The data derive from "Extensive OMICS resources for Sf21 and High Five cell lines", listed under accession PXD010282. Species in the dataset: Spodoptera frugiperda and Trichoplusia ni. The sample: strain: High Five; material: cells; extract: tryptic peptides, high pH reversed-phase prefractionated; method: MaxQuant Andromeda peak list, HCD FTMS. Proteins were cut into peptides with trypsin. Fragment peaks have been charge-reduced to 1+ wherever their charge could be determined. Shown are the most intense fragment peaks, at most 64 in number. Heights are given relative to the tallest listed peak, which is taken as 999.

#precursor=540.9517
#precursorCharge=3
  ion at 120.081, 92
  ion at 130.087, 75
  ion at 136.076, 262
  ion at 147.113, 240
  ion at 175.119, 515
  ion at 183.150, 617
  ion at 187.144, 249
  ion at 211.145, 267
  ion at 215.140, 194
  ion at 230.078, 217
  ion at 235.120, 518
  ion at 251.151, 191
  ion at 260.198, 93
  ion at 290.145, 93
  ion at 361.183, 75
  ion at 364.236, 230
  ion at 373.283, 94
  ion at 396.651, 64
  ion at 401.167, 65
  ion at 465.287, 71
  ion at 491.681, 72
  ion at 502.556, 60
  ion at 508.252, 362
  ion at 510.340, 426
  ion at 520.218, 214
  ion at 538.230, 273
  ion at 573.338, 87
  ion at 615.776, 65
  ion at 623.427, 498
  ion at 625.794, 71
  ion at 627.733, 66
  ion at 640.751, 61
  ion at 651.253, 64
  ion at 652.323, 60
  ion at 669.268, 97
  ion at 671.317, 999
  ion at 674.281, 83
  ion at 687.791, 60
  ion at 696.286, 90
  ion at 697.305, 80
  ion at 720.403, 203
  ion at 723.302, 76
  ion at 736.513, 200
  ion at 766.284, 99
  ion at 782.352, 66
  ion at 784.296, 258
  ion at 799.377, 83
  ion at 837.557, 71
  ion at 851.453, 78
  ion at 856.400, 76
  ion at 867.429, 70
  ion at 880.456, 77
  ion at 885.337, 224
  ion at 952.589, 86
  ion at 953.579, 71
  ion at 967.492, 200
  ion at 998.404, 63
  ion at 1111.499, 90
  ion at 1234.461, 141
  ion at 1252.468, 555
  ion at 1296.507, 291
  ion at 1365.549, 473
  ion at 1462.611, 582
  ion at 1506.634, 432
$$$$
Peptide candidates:
#1 HPTSDMDTLIHLLK, 0.99
PTMs: none
Matched intensity: 34%
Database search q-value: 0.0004
Residues whose order the peaks leave open: H1-P2, T3-D5
Marked peaks: {"y1-NH3": 130.087, "y1": 147.113, "y3++": 187.144, "b2": 235.120, "y2": 260.198, "LIH internal": 364.236, "y3": 373.283, "PTSD internal": 401.167, "TLIH internal": 465.287, "y4": 510.340, "b5-H2O": 520.218, "b5": 538.230, "b11-H2O++": 615.776, "y5": 623.427, "b6-H2O": 651.253, "b6": 669.268, "y6": 736.513, "b7-H2O": 766.284, "b7": 784.296, "y7": 837.557, "b8": 885.337, "y8": 952.589, "b10": 1111.499}